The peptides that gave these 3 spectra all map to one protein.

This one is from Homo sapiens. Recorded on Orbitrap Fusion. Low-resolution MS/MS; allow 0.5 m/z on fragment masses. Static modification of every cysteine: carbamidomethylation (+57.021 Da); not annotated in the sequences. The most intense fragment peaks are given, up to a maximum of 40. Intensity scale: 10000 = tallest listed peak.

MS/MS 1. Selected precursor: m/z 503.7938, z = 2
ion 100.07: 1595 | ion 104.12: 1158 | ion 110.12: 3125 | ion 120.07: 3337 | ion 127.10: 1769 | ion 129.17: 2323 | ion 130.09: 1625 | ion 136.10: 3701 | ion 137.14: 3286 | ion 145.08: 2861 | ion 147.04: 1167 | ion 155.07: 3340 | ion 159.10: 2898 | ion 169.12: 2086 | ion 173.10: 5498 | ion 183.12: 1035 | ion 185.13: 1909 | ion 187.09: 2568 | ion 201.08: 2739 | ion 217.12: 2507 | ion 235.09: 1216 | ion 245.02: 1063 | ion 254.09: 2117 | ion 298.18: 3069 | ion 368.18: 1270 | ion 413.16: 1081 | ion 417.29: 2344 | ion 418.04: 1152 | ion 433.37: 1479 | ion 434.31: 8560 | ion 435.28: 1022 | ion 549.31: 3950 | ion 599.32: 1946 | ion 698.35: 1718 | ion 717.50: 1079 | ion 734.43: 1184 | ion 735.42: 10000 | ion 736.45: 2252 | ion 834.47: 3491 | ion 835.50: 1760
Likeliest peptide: ATVWDLR[+10.0083]K[+8.0142], very strong, 99%
Marked peaks:
ion 100.07: 1595 (?) | ion 104.12: 1158 (?) | ion 110.12: 3125 (?) | ion 120.07: 3337 (?) | ion 127.10: 1769 (?) | ion 129.17: 2323 (?) | ion 130.09: 1625 (?) | ion 136.10: 3701 (?) | ion 137.14: 3286 (?) | ion 145.08: 2861 (a2) | ion 147.04: 1167 (?) | ion 155.07: 3340 (y1) | ion 159.10: 2898 (immonium W) | ion 169.12: 2086 (?) | ion 173.10: 5498 (b2) | ion 183.12: 1035 (?) | ion 185.13: 1909 (?) | ion 187.09: 2568 (?) | ion 201.08: 2739 (?) | ion 217.12: 2507 (?) | ion 235.09: 1216 (?) | ion 245.02: 1063 (?) | ion 254.09: 2117 (b3-H2O) | ion 298.18: 3069 (?) | ion 368.18: 1270 (y5++) | ion 413.16: 1081 (?) | ion 417.29: 2344 (y3-NH3) | ion 418.04: 1152 (?) | ion 433.37: 1479 (?) | ion 434.31: 8560 (y3) | ion 435.28: 1022 (y3 iso1) | ion 549.31: 3950 (y4) | ion 599.32: 1946 (?) | ion 698.35: 1718 (?) | ion 717.50: 1079 (?) | ion 734.43: 1184 (?) | ion 735.42: 10000 (y5) | ion 736.45: 2252 (y5 iso1) | ion 834.47: 3491 (y6) | ion 835.50: 1760 (y6 iso1)

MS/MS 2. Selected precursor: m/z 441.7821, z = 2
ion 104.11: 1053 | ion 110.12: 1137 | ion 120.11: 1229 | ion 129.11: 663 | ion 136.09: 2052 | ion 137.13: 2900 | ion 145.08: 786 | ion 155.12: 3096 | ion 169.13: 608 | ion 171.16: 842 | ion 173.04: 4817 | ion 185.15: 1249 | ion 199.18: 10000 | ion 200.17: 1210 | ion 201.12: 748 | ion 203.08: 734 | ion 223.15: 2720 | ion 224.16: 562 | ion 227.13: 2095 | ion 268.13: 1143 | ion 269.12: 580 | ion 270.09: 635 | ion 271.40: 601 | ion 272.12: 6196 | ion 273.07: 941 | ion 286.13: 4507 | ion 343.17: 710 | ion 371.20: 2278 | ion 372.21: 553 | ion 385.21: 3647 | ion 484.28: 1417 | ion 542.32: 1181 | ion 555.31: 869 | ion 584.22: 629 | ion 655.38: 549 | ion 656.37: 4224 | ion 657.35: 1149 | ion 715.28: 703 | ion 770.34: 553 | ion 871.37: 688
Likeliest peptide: LITAVVMK[+8.0142], very strong, 99%
Marked peaks:
ion 104.11: 1053 (immonium M) | ion 110.12: 1137 (?) | ion 120.11: 1229 (?) | ion 129.11: 663 (?) | ion 136.09: 2052 (?) | ion 137.13: 2900 (y1-H2O) | ion 145.08: 786 (?) | ion 155.12: 3096 (y1) | ion 169.13: 608 (?) | ion 171.16: 842 (?) | ion 173.04: 4817 (?) | ion 185.15: 1249 (?) | ion 199.18: 10000 (a2) | ion 200.17: 1210 (?) | ion 201.12: 748 (?) | ion 203.08: 734 (?) | ion 223.15: 2720 (?) | ion 224.16: 562 (?) | ion 227.13: 2095 (b2) | ion 268.13: 1143 (y2-H2O) | ion 269.12: 580 (?) | ion 270.09: 635 (?) | ion 271.40: 601 (?) | ion 272.12: 6196 (?) | ion 273.07: 941 (?) | ion 286.13: 4507 (y2) | ion 343.17: 710 (?) | ion 371.20: 2278 (a4) | ion 372.21: 553 (?) | ion 385.21: 3647 (y3) | ion 484.28: 1417 (y4) | ion 542.32: 1181 (?) | ion 555.31: 869 (y5) | ion 584.22: 629 (?) | ion 655.38: 549 (?) | ion 656.37: 4224 (y6) | ion 657.35: 1149 (y6 iso1) | ion 715.28: 703 (?) | ion 770.34: 553 (?) | ion 871.37: 688 (?)

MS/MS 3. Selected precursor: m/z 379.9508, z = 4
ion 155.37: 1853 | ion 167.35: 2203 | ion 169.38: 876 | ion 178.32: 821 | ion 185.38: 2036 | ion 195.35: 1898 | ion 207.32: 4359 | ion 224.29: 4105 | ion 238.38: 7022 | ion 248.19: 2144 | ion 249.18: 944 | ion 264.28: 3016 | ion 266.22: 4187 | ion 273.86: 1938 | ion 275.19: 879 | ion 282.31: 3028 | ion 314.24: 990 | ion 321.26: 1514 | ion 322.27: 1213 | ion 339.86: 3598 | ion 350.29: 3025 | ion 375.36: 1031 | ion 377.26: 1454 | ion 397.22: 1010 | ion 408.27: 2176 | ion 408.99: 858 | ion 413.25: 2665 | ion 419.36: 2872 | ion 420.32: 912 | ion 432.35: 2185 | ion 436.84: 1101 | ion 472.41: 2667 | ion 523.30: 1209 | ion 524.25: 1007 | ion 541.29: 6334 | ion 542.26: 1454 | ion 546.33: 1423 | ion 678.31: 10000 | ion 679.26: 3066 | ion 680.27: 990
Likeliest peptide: GR[+10.0083]PGPVAGHHQMPR[+10.0083], very strong, 99%
Marked peaks:
ion 155.37: 1853 (?) | ion 167.35: 2203 (?) | ion 169.38: 876 (?) | ion 178.32: 821 (?) | ion 185.38: 2036 (y1) | ion 195.35: 1898 (?) | ion 207.32: 4359 (y3++ or b2-NH3) | ion 224.29: 4105 (b2) | ion 238.38: 7022 (b5++) | ion 248.19: 2144 (?) | ion 249.18: 944 (?) | ion 264.28: 3016 (y2-H2O) | ion 266.22: 4187 (?) | ion 273.86: 1938 (?) | ion 275.19: 879 (?) | ion 282.31: 3028 (y2) | ion 314.24: 990 (?) | ion 321.26: 1514 (b3) | ion 322.27: 1213 (?) | ion 339.86: 3598 (y5++) | ion 350.29: 3025 (?) | ion 375.36: 1031 (?) | ion 377.26: 1454 (?) | ion 397.22: 1010 (?) | ion 408.27: 2176 (y6++) | ion 408.99: 858 (?) | ion 413.25: 2665 (y3) | ion 419.36: 2872 (?) | ion 420.32: 912 (?) | ion 432.35: 2185 (?) | ion 436.84: 1101 (y7++) | ion 472.41: 2667 (y8++) | ion 523.30: 1209 (y4-H2O) | ion 524.25: 1007 (?) | ion 541.29: 6334 (y4) | ion 542.26: 1454 (y4 iso1) | ion 546.33: 1423 (?) | ion 678.31: 10000 (y5) | ion 679.26: 3066 (y5 iso1) | ion 680.27: 990 (?)

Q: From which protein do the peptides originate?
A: Protein transport protein Sec31A (SEC31A, O94979).

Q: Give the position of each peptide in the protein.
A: ATVWDLRK (193-200), LITAVVMK (628-635), GRPGPVAGHHQMPR (812-825).

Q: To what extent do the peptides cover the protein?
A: The protein has 1220 residues and they cover 30 of them (2%).